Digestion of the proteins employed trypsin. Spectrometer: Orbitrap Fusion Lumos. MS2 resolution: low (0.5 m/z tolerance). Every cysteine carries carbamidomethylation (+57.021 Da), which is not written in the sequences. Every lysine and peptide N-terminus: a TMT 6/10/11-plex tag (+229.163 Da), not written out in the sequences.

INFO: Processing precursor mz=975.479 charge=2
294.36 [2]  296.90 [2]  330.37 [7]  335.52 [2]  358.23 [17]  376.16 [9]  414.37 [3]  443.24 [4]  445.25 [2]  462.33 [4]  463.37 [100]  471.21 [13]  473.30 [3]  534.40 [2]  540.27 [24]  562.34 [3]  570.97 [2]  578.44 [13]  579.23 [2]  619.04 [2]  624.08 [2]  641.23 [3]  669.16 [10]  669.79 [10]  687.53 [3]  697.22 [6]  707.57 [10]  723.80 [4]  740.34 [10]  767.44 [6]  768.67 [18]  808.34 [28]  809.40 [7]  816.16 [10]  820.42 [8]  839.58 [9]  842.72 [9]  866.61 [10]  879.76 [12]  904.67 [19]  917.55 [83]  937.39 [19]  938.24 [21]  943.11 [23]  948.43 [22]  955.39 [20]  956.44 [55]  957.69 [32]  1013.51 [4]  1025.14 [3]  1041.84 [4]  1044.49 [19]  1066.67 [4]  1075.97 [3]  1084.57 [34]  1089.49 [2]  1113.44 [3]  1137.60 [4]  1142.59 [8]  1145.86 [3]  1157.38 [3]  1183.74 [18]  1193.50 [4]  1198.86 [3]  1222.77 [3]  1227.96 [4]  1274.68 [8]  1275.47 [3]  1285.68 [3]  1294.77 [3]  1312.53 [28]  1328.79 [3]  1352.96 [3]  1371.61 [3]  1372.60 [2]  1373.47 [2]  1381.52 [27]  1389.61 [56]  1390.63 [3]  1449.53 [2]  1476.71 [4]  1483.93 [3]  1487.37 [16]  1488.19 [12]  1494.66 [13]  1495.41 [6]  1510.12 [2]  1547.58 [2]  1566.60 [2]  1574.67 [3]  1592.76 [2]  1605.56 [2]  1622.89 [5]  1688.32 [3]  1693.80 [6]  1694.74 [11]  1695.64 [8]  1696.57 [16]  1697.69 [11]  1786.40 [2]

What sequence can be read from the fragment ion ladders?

Taking the precursor at m/z 975.479 with its charge of 2+, we get a neutral mass of 1948.943 Da.

y series, read from the C-terminus, starting from water plus a proton (19.018):
y1 376.16: +357.14 = K(+229.16)
y2 463.37: +87.21 = S
y3 578.44: +115.07 = D
y4 707.57: +129.13 = E
y5 808.34: +100.77 = T
y6 937.39: +129.05 = E
y7 1084.57: +147.18 = F
y8 1183.74: +99.17 = V
y9 1312.53: +128.79 = E
y? 1592.76: +280.23 = a gap that this step does not resolve
From the last y ion to the whole peptide (MH+): 357.19 = Q with the terminal +229.16

b series from the N-terminal end, starting value H+ (1.007):
b1 358.23: +357.22 = Q with the terminal +229.16
b2 471.21: +112.98 = L/I
b? 767.44: +296.23 = a gap that this step does not resolve
b? 866.61: +99.17 = V
b? 1013.51: +146.90 = F
b? 1142.59: +129.08 = E
b? 1487.37: +344.78 = a gap that this step does not resolve
(MH+ - H2O) less the final b ion: 444.57 = a gap (could be K(+229.16) + S, in either order)

Given the precursor mass, the b ion at 471.21 and the y ion at 1312.53 break bonds that are 167.22 apart: a gap that this step does not resolve

That gives QL{167.22}EVFETEDSK; these steps do not settle the rest. Read L as L or I.

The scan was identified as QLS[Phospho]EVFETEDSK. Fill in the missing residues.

- S[Phospho]: calculated 166.998, observed 167.22
The whole peptide comes to 1948.944 Da, against 1948.943 measured.

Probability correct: 99%
Matched peaks:
* 463.37 = y2
* 1389.61 = b10-H3PO4
* 1084.57 = y7
* 808.34 = y5
* 1312.53 = y9
* 1381.52 = y10-H3PO4
* 540.27 = b3-H3PO4
* 937.39 = y6
* 1044.49 = b7-H3PO4
* 1183.74 = y8
* 358.23 = b1
* 1487.37 = b10
* 578.44 = y3
* 471.21 = b2
* 1494.66 = y11-H3PO4
* 1488.19 = b10 13C
* 669.16 = b4-H3PO4
* 866.61 = b5
* 707.57 = y4
* 740.34 = y10(2+)
* 376.16 = y1
* 1274.68 = b9-H3PO4
* 1142.59 = b7
* 330.37 = a1
* 809.40 = y5 13C
* 767.44 = b4
* 1013.51 = b6
* 1476.71 = b11-H3PO4
* 443.24 = a2
* 1390.63 = b10-H3PO4 13C
* 1592.76 = y11
* 445.25 = y2-H2O